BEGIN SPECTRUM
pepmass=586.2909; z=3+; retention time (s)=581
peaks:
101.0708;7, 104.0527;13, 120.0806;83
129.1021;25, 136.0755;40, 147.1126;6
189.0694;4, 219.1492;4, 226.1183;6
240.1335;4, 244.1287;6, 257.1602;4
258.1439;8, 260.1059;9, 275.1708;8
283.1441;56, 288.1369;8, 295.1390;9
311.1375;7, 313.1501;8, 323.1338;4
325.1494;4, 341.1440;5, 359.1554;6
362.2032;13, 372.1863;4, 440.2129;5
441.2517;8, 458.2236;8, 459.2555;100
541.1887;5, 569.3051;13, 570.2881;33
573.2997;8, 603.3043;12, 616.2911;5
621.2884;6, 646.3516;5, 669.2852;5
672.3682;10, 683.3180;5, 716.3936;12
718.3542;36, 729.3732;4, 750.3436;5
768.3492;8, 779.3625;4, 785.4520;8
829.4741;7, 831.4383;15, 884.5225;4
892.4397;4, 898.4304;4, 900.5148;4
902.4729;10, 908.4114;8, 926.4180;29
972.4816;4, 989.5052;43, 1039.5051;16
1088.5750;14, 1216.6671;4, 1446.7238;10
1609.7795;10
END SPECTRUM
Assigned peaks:
147.11 y1
275.17 y2
362.20 y3
459.26 y4
718.35 y6
831.44 y7
902.47 y8
989.51 y9
1088.58 y10
1216.67 y11
1446.72 y13
1609.78 y14
311.14 b2
541.19 b4
669.29 b5
768.35 b6
926.42 b8
1039.51 b9
129.10 y1-H2O
257.16 y2-H2O
258.14 y2-NH3
569.31 y5-H2O
570.29 y5-NH3
972.48 y9-NH3
750.34 b6-H2O
908.41 b8-H2O
283.14 a2
898.43 a8
226.12 internal-QP
244.13 internal-DK
260.11 internal-MQ
295.14 internal-QPS-H2O
313.15 internal-QPS
359.16 internal-DDK
458.22 internal-DDKV
101.07 immonium Q
104.05 immonium M
120.08 immonium F
136.08 immonium Y
Leading candidate: FYDDKVSALMQPSQK
Confidence: confident
Other contenders: none found
Molecular formula: C78H121N19O25S; Mass error: +0.4 ppm; Bonds covered: 12 of 14

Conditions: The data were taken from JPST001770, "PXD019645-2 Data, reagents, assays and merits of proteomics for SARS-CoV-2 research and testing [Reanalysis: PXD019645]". Digestion of the proteins employed trypsin. Acquired on Orbitrap Fusion Lumos.